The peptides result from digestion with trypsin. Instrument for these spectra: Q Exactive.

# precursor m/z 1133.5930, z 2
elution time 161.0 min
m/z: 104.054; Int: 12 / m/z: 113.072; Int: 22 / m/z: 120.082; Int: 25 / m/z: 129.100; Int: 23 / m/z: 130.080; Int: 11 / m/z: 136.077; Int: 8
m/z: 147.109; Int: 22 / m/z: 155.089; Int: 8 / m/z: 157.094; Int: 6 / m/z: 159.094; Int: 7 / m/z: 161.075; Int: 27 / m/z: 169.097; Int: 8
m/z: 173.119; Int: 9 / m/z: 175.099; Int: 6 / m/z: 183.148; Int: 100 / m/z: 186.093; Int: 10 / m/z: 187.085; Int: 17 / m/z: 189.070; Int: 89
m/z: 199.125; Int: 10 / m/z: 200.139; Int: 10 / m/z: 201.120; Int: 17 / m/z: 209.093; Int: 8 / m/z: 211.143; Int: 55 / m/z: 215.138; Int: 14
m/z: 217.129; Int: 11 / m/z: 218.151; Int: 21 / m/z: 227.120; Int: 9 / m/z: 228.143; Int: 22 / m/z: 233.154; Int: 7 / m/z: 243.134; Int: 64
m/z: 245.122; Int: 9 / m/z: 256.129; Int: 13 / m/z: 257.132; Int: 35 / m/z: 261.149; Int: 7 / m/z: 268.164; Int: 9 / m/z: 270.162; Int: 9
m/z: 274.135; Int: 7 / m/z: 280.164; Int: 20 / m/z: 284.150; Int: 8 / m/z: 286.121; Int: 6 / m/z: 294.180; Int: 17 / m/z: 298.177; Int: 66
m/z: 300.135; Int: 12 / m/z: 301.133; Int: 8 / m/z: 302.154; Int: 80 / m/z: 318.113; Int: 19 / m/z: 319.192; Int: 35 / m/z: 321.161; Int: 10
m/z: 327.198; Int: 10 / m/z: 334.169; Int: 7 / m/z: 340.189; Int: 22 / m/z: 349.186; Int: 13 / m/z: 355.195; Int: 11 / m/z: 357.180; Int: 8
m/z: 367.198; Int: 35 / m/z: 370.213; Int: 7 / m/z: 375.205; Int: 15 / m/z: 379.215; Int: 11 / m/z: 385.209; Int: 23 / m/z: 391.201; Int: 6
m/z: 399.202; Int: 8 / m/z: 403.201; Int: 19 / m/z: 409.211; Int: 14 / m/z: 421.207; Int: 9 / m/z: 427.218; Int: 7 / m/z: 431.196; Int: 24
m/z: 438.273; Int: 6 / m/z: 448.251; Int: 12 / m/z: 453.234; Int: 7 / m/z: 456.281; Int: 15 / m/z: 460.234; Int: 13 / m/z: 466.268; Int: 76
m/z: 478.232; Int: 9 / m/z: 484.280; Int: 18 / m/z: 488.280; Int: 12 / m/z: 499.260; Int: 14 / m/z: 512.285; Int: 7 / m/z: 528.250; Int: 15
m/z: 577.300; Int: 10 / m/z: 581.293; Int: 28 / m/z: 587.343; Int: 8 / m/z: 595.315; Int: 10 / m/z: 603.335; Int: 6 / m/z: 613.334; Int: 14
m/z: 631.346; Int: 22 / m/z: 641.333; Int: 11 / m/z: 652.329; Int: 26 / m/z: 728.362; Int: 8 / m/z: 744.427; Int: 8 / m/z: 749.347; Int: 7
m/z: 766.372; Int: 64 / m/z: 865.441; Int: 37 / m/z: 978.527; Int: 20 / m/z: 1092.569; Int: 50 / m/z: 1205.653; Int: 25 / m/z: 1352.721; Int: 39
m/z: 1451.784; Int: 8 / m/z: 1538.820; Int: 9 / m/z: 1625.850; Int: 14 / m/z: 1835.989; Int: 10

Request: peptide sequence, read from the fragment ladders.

The neutral mass is 2265.171 Da for the 2+ precursor at m/z 1133.5930.

y series, read from the C-terminus, beginning at water plus a proton (19.018):
y2 218.151: +199.133 = perhaps A + K (order unknown)
y4 466.268: +248.117 = perhaps F + T (order unknown)
y5 581.293: +115.025 = D
y6 652.329: +71.036 = A
y7 766.372: +114.043 = N
y8 865.441: +99.069 = V
y9 978.527: +113.086 = L/I
y10 1092.569: +114.042 = N
y11 1205.653: +113.084 = L/I
y12 1352.721: +147.068 = F
y13 1451.784: +99.063 = V
y14 1538.820: +87.036 = S
y15 1625.850: +87.030 = S
y17 1835.989: +210.139 = perhaps L/I + P (order unknown)
The last y ion falls 430.19 short of MH+, which corresponds to a gap (residues unknown)

The b ladder begins at 1.007 (a proton) and is read from the N-terminus:
b2 189.070: +188.063 = perhaps G + M, or S + T (order unknown)
b3 302.154: +113.084 = L/I
b4 431.196: +129.042 = E
b5 528.250: +97.054 = P
b6 641.333: +113.083 = L/I
b7 728.362: +87.029 = S

From these steps alone: {188.063}LEPLSSVFLNLVNAD{248.117}{199.133}. Any L could be I.

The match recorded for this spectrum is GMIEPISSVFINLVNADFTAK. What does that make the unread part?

- GM: calculated 188.062, observed 188.063
- FT: calculated 248.116, observed 248.117
- AK: calculated 199.132, observed 199.133
Whole peptide: calculated 2265.172 Da, measured 2265.171.

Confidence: high, 99%
What each peak is: y2 = 218.15, y4 = 466.27, y5 = 581.29, y6 = 652.33, y7 = 766.37, y8 = 865.44, y9 = 978.53, y10 = 1092.57, y11 = 1205.65, y11^2 = 603.34, y12 = 1352.72, y13 = 1451.78, y14 = 1538.82, y15 = 1625.85, y17 = 1835.99, b2 = 189.07, b3 = 302.15, b4 = 431.20, b5 = 528.25, b6 = 641.33, b7 = 728.36, y2-18 = 200.14, y2-17 = 201.12, y4-18 = 448.25, y7-17 = 749.35, a2 = 161.08, a4 = 403.20, a6 = 613.33, int(PI-28) = 183.15, int(PI) = 211.14, int(IE-28) = 215.14, int(IE) = 243.13, int(PIS-18) = 280.16, int(PIS) = 298.18, int(IEP) = 340.19, int(FIN) = 375.21, int(PISS) = 385.21, int(SSVF) = 421.21, int(EPIS) = 427.22, int(PISSV) = 484.28, int(PISSVF) = 631.35, immonium M = 104.05, immonium F = 120.08